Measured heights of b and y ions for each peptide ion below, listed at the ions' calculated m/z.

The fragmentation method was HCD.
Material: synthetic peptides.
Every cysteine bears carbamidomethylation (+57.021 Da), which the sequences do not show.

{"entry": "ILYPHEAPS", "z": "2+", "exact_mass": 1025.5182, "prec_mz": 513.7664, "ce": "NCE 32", "mz_array": [203.103,227.175,274.140,390.239,400.682,403.182,457.224,540.241,624.350,637.294,753.393,800.357,824.430,913.441], "intensity_array": [999,849,60,30,40,30,30,799,30,959,90,849,160,200], "ion": ["y2","b2","y3","b3","y7²⁺","y4","y8²⁺","y5","b5","y6","b6","y7","b7","y8"]}

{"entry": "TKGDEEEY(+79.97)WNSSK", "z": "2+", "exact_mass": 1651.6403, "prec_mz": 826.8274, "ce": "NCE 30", "mz_array": [147.113,230.150,234.145,321.177,402.198,435.220,531.241,621.299,660.284,776.304,789.326,864.329,993.371,1032.356,1122.414,1218.435,1251.457,1366.484,1423.505], "intensity_array": [160,390,200,200,220,180,60,220,70,350,40,230,270,60,200,60,140,120,999], "ion": ["y1","b2","y2","y3","b4","y4","b5","y5","b6","y12²⁺","b7","y6","y7","b8","y8","b9","y9","y10","y11"]}

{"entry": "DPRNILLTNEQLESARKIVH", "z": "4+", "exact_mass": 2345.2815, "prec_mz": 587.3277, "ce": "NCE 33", "mz_array": [156.077,242.119,255.145,298.661,355.203,405.751,411.745,462.269,470.272,475.260,483.231,496.324,508.942,526.814,590.844,596.315,652.425,655.365,660.360,704.383,709.399,712.386,762.910,768.904,819.452,822.483,875.994,923.531,939.537,1052.621], "intensity_array": [999,30,260,170,180,70,90,30,100,20,210,20,20,220,180,410,10,170,40,50,240,270,380,20,220,60,20,20,60,40], "ion": ["y1","b4²⁺","y2","b5²⁺","b6²⁺","y7²⁺","b7²⁺","b8²⁺","y8²⁺","y12³⁺","b4","y4","y13³⁺","y9²⁺","y10²⁺","b5","y5","y11²⁺","b17³⁺","b12²⁺","b6","y12²⁺","y13²⁺","b13²⁺","y14²⁺","b7","y15²⁺","b8","y8","y9"]}

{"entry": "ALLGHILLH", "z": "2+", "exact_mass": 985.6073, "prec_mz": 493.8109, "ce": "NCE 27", "mz_array": [156.077,185.128,269.161,298.213,316.698,345.208,355.234,382.245,401.750,458.292,492.293,495.329,605.377,632.388,689.409,718.461,802.493,831.545,915.577], "intensity_array": [889,480,140,70,170,230,30,140,999,280,130,180,140,160,609,260,549,300,20], "ion": ["y1","b2","y2","b3","y5²⁺","y6²⁺","b4","y3","y7²⁺","y8²⁺","b5","y4","b6","y5","y6","b7","y7","b8","y8"]}

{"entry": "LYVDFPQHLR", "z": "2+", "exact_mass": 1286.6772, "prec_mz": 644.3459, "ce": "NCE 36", "mz_array": [175.119,277.155,288.203,325.690,399.224,425.262,456.738,491.250,506.272,553.320,650.373,797.442,912.469,1011.537,1174.600], "intensity_array": [190,579,80,210,80,130,30,30,30,110,979,999,749,569,120], "ion": ["y1","b2","y2","y5²⁺","y6²⁺","y3","y7²⁺","b4","y8²⁺","y4","y5","y6","y7","y8","y9"]}

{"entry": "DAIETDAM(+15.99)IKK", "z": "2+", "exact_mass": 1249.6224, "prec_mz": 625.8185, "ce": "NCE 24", "mz_array": [147.113,187.071,275.208,300.155,388.292,411.723,429.198,476.244,530.246,532.786,535.327,568.305,606.364,645.273,716.310,721.391,822.439,863.345,951.482,976.429,1064.566], "intensity_array": [100,240,80,390,40,20,180,170,50,749,30,180,180,40,20,190,649,60,999,50,110], "ion": ["y1","b2","y2","b3","y3","y7²⁺","b4","y8²⁺","b5","y9²⁺","y4","y10²⁺","y5","b6","b7","y6","y7","b8","y8","b9","y9"]}

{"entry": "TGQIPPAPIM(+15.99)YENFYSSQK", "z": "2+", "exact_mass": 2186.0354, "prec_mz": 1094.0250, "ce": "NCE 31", "mz_array": [147.113,159.076,275.171,287.135,362.203,400.219,449.235,497.272,612.299,665.362,759.367,761.848,797.366,845.893,873.410,894.419,1002.453,1165.516,1522.688,1787.831], "intensity_array": [34,51,17,660,51,119,68,34,34,85,17,34,34,51,34,999,17,17,51,34], "ion": ["y1","b2","y2","b3","y3","b4","y4","b5","y5","b7","y6","y12²⁺","y13²⁺","y14²⁺","y7","y15²⁺","y8","y9","y12","y15"]}

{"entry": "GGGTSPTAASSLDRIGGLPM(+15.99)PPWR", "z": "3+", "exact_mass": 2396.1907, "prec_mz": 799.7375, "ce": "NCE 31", "mz_array": [115.050,172.072,175.119,273.119,360.151,400.200,555.304,558.252,629.289,648.356,686.347,705.869,743.368,762.411,799.392,799.910,805.927,849.443,884.962,912.476,920.480,969.497,971.004,1019.531,1026.519,1063.047,1113.570,1139.603], "intensity_array": [23,57,69,80,69,46,115,23,11,207,11,46,23,34,138,80,103,344,356,23,333,34,276,999,34,207,23,34], "ion": ["b2","b3","y1","b4","b5","y6²⁺","y4","b7","b8","y11²⁺","b15²⁺","y12²⁺","b17²⁺","y13²⁺","y6","b18²⁺","y14²⁺","y15²⁺","y16²⁺","y7","y17²⁺","y8","y18²⁺","y19²⁺","y9","y20²⁺","y21²⁺","y10"]}

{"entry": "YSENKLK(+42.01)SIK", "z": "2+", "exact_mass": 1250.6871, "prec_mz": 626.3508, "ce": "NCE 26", "mz_array": [147.113,251.103,260.197,347.229,380.145,436.782,494.188,496.756,501.303,517.334,544.819,622.283,630.419,735.367,758.513,872.556,905.473,992.505,1001.599,1088.631,1105.589], "intensity_array": [310,180,100,290,50,190,70,50,410,230,999,60,440,80,200,280,200,110,310,130,190], "ion": ["y1","b2","y2","y3","b3","y7²⁺","b4","b8²⁺","y8²⁺","y4","y9²⁺","b5","y5","b6","y6","y7","b7","b8","y8","y9","b9"]}

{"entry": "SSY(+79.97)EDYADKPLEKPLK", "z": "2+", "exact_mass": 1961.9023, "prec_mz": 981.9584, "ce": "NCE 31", "mz_array": [147.113,260.197,357.250,418.101,485.345,547.144,614.387,651.377,662.171,773.412,824.524,825.234,852.364,894.926,896.271,938.442,952.619,1011.298,1067.646,1138.683,1139.393,1301.746,1416.773,1478.572,1545.816,1606.667], "intensity_array": [160,70,999,230,360,270,60,70,470,130,939,230,50,160,190,80,579,160,410,440,60,230,150,220,50,310], "ion": ["y1","y2","y3","b3","y4","b4","y5","y11²⁺","b5","y13²⁺","y7","b6","b14²⁺","y14²⁺","b7","y15²⁺","y8","b8","y9","y10","b9","y11","y12","b12","y13","b13"]}

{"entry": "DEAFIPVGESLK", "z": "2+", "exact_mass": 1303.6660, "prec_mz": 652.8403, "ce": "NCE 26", "mz_array": [147.113,245.077,316.114,347.229,365.211,463.182,533.293,576.266,632.361,729.414,842.498,989.567,1060.604], "intensity_array": [20,260,440,20,30,350,30,80,10,999,220,160,90], "ion": ["y1","b2","b3","y3","y7²⁺","b4","y5","b5","y6","y7","y8","y9","y10"]}

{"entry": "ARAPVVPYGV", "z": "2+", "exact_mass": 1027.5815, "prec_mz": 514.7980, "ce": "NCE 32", "mz_array": [118.086,175.108,297.690,299.183,338.171,346.216,435.224,495.304,594.372,854.488,911.510], "intensity_array": [60,150,20,30,80,50,290,150,999,180,100], "ion": ["y1","y2","b6²⁺","b3","y3","b7²⁺","y4","b5","b6","b8","b9"]}

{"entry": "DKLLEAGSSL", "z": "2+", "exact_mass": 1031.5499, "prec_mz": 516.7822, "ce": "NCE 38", "mz_array": [132.102,219.134,244.129,300.174,306.166,335.692,357.213,363.187,434.225,470.297,563.267,599.340,670.377,727.398,814.430,901.463], "intensity_array": [909,999,320,30,50,20,400,20,50,210,10,210,90,80,60,10], "ion": ["y1","y2","b2","b5²⁺","y3","b6²⁺","b3","y4","y5","b4","y6","b5","b6","b7","b8","b9"]}